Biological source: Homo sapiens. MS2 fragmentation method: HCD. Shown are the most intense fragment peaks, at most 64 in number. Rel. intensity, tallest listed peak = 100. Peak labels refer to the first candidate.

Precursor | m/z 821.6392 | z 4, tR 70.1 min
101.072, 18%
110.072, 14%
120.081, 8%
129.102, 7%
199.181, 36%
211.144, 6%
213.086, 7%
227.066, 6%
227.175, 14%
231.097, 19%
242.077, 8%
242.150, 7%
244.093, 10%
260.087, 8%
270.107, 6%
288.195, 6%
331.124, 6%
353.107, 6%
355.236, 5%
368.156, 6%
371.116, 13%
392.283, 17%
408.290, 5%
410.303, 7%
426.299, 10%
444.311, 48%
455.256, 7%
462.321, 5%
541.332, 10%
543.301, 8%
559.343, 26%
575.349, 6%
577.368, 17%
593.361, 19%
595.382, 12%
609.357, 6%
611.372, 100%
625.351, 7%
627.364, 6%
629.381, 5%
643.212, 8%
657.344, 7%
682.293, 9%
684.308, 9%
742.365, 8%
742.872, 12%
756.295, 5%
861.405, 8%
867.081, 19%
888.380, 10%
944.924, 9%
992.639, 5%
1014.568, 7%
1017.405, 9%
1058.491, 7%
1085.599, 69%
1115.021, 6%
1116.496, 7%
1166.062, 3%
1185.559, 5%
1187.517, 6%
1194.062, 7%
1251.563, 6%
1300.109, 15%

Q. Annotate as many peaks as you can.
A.
immonium Q	101.07
immonium H	110.07
immonium F	120.08
a2	199.18
y2-H2O	213.09
b2	227.18
y2	231.10
int. DSG-H2O	242.08
int. DSG	260.09
int. PDG	270.11
int. QDS	331.12
b3	355.24
y3	368.16
y5	643.21
y6	756.30
y23(3+)	867.08
y15(2+)	888.38
y16(2+)	944.92
y8	1017.41
y18(2+)	1058.49
y19(2+)	1115.02
y9	1116.50
y21-NH3(2+)	1185.56
y10	1187.52
y21(2+)	1194.06
y22(2+)	1251.56
y23(2+)	1300.11

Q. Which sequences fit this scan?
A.
1. LLQDSGAPDGTLNIIHGQHEAVNFIC(+57.02)DHPD | confident